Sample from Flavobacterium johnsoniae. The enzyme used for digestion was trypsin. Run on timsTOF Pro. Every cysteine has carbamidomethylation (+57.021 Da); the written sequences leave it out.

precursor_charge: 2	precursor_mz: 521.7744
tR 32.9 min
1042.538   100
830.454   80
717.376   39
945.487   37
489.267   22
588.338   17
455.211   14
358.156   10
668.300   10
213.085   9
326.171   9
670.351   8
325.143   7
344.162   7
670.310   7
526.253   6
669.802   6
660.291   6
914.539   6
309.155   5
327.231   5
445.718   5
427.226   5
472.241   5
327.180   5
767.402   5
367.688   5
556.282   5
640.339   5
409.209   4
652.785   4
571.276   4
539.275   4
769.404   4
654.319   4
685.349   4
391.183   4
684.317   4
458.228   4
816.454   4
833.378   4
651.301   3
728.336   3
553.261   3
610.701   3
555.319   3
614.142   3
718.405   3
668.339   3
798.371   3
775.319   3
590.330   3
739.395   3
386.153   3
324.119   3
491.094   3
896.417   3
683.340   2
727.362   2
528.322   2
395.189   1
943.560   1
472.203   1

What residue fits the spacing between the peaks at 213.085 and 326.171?
They sit 113.086 apart, and that matches leucine or isoleucine (L/I) (residue mass 113.084).

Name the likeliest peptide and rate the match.
PDIEVNVEK, confident

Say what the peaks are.
213.085 -> b2; 326.171 -> b3; 455.211 -> b4; 472.241 -> y4-17; 489.267 -> y4; 588.338 -> y5; 651.301 -> b6-17; 717.376 -> y6; 739.395 -> a7; 767.402 -> b7; 830.454 -> y7; 945.487 -> y8; 1042.538 -> precursor